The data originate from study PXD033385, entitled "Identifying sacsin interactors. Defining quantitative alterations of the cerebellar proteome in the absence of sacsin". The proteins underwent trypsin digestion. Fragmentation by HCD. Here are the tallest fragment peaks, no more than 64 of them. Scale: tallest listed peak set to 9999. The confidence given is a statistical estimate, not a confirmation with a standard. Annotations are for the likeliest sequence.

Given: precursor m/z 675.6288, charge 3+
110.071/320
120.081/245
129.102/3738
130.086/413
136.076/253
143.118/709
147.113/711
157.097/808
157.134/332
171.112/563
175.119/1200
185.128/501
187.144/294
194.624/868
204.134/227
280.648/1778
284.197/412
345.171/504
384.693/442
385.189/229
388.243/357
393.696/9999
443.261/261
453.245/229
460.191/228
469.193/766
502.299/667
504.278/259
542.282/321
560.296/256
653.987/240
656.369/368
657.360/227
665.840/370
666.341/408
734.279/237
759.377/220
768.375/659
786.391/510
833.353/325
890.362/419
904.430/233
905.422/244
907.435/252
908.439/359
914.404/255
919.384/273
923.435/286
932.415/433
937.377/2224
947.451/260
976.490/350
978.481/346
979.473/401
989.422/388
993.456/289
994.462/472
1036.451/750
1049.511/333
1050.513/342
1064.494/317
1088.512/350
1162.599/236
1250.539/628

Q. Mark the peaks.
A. y1 +R at 175.119; y3 +GR at 388.243; y3²⁺ at 194.624; y5 +GD at 560.296; y5²⁺ at 280.648; y6²⁺ +E at 345.171; y7 +P at 786.391; y7²⁺ at 393.696; y8 +C(+47.98) at 937.377; y8²⁺ at 469.193; y9 +V at 1036.451; y11 +DV at 1250.539; b2 +GV at 157.097; b9 at 890.362; b10 +V at 989.422; b11 +V at 1088.512; y5-H2O at 542.282; y7-H2O at 768.375; y7-H2O²⁺ at 384.693; y7-NH3²⁺ at 385.189; y8-H2O²⁺ at 460.191; a2 at 129.102

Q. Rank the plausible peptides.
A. GVSGSC(+57.02)NIDVVC(+47.98)PEGDGRR
Reliability: fairly confident, 90%

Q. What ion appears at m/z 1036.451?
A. It is y9 at m/z 1036.451: the last 9 residues (VCPEGDGRR), charge 1+.